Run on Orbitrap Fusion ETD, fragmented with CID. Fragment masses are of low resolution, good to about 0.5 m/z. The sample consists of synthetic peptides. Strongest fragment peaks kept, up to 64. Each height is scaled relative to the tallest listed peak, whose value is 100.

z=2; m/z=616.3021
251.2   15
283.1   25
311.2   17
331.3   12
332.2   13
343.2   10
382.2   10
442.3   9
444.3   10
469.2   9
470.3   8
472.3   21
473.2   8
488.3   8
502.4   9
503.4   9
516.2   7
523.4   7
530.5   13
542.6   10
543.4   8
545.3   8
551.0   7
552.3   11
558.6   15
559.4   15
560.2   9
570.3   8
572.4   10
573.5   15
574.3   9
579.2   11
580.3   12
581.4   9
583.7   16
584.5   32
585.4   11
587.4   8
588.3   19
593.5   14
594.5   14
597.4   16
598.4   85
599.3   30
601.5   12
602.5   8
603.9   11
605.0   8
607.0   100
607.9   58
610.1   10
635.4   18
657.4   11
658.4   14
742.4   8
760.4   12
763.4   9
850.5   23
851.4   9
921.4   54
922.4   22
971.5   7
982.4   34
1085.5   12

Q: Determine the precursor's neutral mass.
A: The expression (m/z − 1.00728) × 2 evaluates to 1230.590 Da.

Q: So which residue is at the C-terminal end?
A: K, that is, lysine.

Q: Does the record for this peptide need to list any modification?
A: No reportable modification.

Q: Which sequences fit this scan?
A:
#1 FYASQYPEVK | confident

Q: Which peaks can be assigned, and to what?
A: 283.1 a2, 311.2 b2, 382.2 b3, 469.2 b4, 472.3 y4, 473.2 y4 isotope, 579.2 b5-18, 580.3 b5-17, 597.4 b5, 607.0 precursor-18^2, 635.4 y5, 742.4 b6-18, 760.4 b6, 763.4 y6, 850.5 y7, 851.4 y7 isotope, 921.4 y8, 922.4 y8 isotope, 1085.5 b9